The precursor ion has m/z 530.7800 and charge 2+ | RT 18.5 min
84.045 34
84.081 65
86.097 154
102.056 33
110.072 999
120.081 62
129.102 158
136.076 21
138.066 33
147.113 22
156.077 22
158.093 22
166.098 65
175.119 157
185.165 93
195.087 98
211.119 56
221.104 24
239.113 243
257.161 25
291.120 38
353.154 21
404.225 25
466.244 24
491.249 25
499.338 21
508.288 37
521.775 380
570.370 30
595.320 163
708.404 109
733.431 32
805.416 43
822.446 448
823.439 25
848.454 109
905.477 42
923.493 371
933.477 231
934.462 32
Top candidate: HTNISSFVR (99%)
Mods: none | Elemental formula: C46H73N15O14 | Share of listed intensity explained: 74% | Cleavages seen: 6 of 8 | From protein: HSF-type DNA-binding domain-containing protein (SMACR_00003, A0A8S8ZHB2) | Residues: 174-182 | Protein's organism: Sordaria macrospora | Precursor neutral mass: 1059.545 Da | Residues whose order the peaks leave open: S6-V8
Fragment ions: imm. H = 110.072, y7 = 822.446, prec-H2O^2 = 521.775, y8 = 923.493, b2 = 239.113, y5 = 595.320, y1 = 175.119, imm. L/I = 86.097, y6 = 708.404, imm. F = 120.081, a2 = 211.119, y7-NH3 = 805.416, y8-H2O = 905.477, y4 = 508.288, y3-NH3 = 404.225, y2-NH3 = 257.161, b2-H2O = 221.104, b4 = 466.244, y1-NH3 = 158.093, b3 = 353.154

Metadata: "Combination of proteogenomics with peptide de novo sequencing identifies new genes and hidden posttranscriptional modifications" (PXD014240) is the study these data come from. Sample species: Sordaria macrospora. Digestion enzyme: trypsin.